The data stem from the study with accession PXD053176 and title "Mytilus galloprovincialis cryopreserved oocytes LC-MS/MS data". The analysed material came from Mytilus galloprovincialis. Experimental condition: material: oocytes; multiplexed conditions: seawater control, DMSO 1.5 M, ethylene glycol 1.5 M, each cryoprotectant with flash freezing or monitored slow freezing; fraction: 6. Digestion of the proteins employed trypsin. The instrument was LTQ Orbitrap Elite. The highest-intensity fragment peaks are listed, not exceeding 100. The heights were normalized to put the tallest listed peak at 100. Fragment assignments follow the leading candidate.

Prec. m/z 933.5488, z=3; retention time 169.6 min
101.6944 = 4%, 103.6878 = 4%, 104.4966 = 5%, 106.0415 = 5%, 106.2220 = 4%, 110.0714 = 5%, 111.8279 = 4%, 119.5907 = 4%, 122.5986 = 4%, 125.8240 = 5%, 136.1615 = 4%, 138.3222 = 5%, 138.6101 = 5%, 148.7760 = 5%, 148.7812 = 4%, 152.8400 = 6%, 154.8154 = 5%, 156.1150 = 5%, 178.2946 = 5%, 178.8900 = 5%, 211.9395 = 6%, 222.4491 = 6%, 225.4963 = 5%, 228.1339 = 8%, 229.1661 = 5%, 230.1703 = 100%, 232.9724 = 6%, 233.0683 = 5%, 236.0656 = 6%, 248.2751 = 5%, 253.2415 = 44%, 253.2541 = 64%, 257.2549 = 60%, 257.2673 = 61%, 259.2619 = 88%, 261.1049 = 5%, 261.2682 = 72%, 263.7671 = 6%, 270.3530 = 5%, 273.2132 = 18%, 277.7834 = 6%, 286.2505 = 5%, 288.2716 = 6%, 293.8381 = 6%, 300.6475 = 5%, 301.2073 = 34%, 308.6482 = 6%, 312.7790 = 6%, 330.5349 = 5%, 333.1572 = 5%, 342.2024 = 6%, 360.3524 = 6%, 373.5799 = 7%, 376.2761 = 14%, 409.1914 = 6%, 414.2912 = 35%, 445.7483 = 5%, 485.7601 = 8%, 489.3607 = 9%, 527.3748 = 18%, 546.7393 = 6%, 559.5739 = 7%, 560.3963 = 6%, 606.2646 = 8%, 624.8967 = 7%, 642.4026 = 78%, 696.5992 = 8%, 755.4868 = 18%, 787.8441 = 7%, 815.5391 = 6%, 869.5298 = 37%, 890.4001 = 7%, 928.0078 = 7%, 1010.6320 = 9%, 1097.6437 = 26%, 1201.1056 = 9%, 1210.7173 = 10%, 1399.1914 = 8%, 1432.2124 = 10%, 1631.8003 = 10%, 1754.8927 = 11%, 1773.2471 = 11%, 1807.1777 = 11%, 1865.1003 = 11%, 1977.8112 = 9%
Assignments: whole tag (230.1703); b4+ (642.4026); b6+ (869.5298); b2+ (414.2912); b1+ (301.2073); b8+ (1097.6437); b3+ (527.3748); a1+ (273.2132); b5+ (755.4868); y1+ (376.2761); b9+ (1210.7173); y2+ (489.3607); y3+ (560.3963); internal-LLD (342.2024)
Candidate: (+229.16)-ALLDLNIDLPEDK(+229.16)AQMALK(+229.16)
Certainty: confident
Competing matches: -
Mods: a TMT 6/10/11-plex tag on the N-terminus, a TMT 6/10/11-plex tag on K13 and a TMT 6/10/11-plex tag on K19
Elemental formula: C117[13C]12H219N26[15N]3O36S
Precursor mass error: +0.5 ppm
Cleavages seen: 11 of 18
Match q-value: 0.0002
Source protein: Reticulon-like protein (MGAL_10B026016, A0A8B6EAE0)
Position in protein: 244-262
Protein's organism: Mytilus galloprovincialis
Measured neutral mass: 2797.625 Da